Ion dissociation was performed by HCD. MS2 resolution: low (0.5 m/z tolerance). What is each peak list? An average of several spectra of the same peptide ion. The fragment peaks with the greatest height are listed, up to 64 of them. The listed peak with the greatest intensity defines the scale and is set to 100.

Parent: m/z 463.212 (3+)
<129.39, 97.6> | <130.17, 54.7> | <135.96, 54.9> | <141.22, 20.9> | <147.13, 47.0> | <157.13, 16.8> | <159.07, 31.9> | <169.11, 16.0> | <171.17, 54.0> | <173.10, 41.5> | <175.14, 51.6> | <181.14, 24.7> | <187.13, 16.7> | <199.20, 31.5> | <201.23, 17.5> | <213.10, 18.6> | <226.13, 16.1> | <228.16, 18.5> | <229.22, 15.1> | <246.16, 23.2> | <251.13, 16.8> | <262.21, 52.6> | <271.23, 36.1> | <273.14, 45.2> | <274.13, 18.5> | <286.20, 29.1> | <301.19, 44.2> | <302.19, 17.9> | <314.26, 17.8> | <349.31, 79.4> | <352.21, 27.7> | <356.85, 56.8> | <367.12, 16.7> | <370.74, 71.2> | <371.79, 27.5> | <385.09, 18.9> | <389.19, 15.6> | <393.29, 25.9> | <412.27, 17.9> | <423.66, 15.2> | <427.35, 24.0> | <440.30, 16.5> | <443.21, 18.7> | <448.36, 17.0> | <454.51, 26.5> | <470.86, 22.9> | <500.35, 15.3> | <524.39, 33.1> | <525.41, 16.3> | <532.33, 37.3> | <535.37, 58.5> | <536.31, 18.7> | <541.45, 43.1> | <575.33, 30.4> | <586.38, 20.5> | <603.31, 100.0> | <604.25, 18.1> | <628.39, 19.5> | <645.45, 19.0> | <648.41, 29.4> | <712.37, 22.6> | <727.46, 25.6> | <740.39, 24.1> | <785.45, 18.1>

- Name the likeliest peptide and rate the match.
  HYC(+57.02)AAHISWDK
Estimated confidence: high
Other possibilities: none found

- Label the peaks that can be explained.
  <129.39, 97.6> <n/a> | <130.17, 54.7> <n/a> | <135.96, 54.9> <imm(Y)> | <141.22, 20.9> <n/a> | <147.13, 47.0> <y1> | <157.13, 16.8> <n/a> | <159.07, 31.9> <imm(W)> | <169.11, 16.0> <n/a> | <171.17, 54.0> <n/a> | <173.10, 41.5> <n/a> | <175.14, 51.6> <n/a> | <181.14, 24.7> <n/a> | <187.13, 16.7> <n/a> | <199.20, 31.5> <n/a> | <201.23, 17.5> <n/a> | <213.10, 18.6> <n/a> | <226.13, 16.1> <n/a> | <228.16, 18.5> <n/a> | <229.22, 15.1> <n/a> | <246.16, 23.2> <n/a> | <251.13, 16.8> <n/a> | <262.21, 52.6> <y2> | <271.23, 36.1> <n/a> | <273.14, 45.2> <a2> | <274.13, 18.5> <n/a> | <286.20, 29.1> <n/a> | <301.19, 44.2> <b2> | <302.19, 17.9> <n/a> | <314.26, 17.8> <n/a> | <349.31, 79.4> <n/a> | <352.21, 27.7> <n/a> | <356.85, 56.8> <n/a> | <367.12, 16.7> <n/a> | <370.74, 71.2> <b6(2+)> | <371.79, 27.5> <n/a> | <385.09, 18.9> <n/a> | <389.19, 15.6> <n/a> | <393.29, 25.9> <y6(2+)> | <412.27, 17.9> <n/a> | <423.66, 15.2> <n/a> | <427.35, 24.0> <b7(2+)> | <440.30, 16.5> <n/a> | <443.21, 18.7> <b3-H2O> | <448.36, 17.0> <y3> | <454.51, 26.5> <n/a> | <470.86, 22.9> <b8(2+)> | <500.35, 15.3> <n/a> | <524.39, 33.1> <n/a> | <525.41, 16.3> <n/a> | <532.33, 37.3> <b4> | <535.37, 58.5> <y4> | <536.31, 18.7> <y4 iso1> | <541.45, 43.1> <n/a> | <575.33, 30.4> <n/a> | <586.38, 20.5> <n/a> | <603.31, 100.0> <b5> | <604.25, 18.1> <b5 iso1> | <628.39, 19.5> <n/a> | <645.45, 19.0> <n/a> | <648.41, 29.4> <y5> | <712.37, 22.6> <n/a> | <727.46, 25.6> <n/a> | <740.39, 24.1> <b6> | <785.45, 18.1> <y6>

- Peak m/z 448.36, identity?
  m/z 448.36, ion y3, the last 3 residues (WDK), charge 1+.

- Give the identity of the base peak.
  mz=603.31; ion=b5; description=the first 5 residues (HYCAA), charge 1+

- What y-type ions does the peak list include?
  y1, y2, y3, y4, y5 and y6.

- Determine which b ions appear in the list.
  b2, b4, b5, b6, b7 and b8.